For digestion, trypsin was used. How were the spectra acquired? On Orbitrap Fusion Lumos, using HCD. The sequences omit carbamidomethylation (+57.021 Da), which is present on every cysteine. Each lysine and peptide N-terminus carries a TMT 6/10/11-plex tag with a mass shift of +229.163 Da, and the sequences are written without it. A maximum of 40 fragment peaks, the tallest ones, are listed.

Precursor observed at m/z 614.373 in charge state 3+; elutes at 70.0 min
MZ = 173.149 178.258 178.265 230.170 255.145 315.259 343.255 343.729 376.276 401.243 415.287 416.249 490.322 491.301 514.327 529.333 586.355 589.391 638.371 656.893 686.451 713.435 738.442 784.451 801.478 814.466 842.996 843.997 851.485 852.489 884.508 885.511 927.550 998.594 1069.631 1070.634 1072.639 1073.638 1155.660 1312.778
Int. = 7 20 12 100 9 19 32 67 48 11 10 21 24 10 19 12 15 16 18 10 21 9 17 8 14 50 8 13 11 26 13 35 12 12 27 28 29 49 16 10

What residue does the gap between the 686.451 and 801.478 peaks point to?
Delta = 115.027; match: asparagine (N) with deamidation (residue mass 115.027).

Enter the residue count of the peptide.
It contains 12 residues.

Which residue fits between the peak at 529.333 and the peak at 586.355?
Subtraction gives 57.022, which matches the residue mass of glycine (G) (57.021).

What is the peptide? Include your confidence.
  WIGLDLIN(deam)GKPR - 0.99

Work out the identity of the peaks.
230.170,tag ion
255.145,y2-NH3
343.729,y4++
401.243,y5++
416.249,b1
514.327,y7++
529.333,b2
586.355,b3
656.893,y10++
686.451,y4
713.435,y11++
784.451,y5-NH3
801.478,y5
814.466,b5
927.550,b6
1155.660,b8
1312.778,y10

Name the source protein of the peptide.
T-complex protein 1 subunit alpha (TCP1, P18279), residues 485 to 496.

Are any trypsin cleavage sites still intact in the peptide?
Missed sites: 0.